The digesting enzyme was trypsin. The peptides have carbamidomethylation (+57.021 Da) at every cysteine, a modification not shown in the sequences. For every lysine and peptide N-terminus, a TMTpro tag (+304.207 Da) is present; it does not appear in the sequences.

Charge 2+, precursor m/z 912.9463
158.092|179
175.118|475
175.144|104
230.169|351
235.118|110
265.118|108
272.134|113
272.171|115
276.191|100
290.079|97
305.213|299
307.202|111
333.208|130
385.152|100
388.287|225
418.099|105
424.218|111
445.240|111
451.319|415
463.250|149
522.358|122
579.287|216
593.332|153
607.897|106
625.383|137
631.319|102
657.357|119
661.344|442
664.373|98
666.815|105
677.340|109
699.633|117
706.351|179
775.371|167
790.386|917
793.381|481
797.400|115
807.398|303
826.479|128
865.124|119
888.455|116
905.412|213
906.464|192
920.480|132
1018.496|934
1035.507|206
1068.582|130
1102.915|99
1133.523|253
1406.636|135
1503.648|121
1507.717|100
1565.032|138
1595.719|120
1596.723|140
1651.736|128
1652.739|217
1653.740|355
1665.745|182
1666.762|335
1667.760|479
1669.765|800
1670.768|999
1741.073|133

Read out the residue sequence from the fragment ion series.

The precursor's neutral mass is 1823.878 Da, given m/z 912.9463 and charge 2+.

Start at 19.018 (water plus a proton) and follow the y series from the C-terminus:
y1 175.118: +156.100 = R
y? 661.344: +486.226 = a gap, not read here
y? 790.386: +129.042 = E
y? 905.412: +115.026 = D
y? 1018.496: +113.084 = L/I
y? 1133.523: +115.027 = D
y? 1406.636: +273.113 = a mass that would fit C(+57.02) + L/I, or S + W
Gap from the last y ion to MH+: 418.25 = N with the terminal +304.21

b series, reading in from the N-terminus, initial value a proton (1.007):
b2 579.287: +578.280 = a mass that would fit C(+57.02) + N, after taking off the terminal +304.21
b4 807.398: +228.111 = a mass that would fit D + L/I, or E + V, or M + P
b5 920.480: +113.082 = L/I
b6 1035.507: +115.027 = D

Joining the ladders at b 579.287 and y 1406.636: 160.03 = C(+57.02)
Joining the ladders at b 579.287 and y 1133.523: 113.08 = L/I

Together the steps give NCLDLDE[486.226]R, with each open stretch written as its mass. Mass does not tell L from I, so L stands for either.

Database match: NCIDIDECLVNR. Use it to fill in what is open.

486.226 = C[Carbamidomethyl]LVN (calculated 486.226)
The peptide's calculated mass is 1823.883 Da.

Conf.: 0.99
Identified fragments: 158.092: y1-NH3, 175.118: y1, 272.134: y2-NH3, 305.213: tag ion, 579.287: b2, 661.344: y5, 664.373: a3, 790.386: y6, 807.398: b4, 905.412: y7, 920.480: b5, 1018.496: y8, 1035.507: b6, 1133.523: y9, 1406.636: y11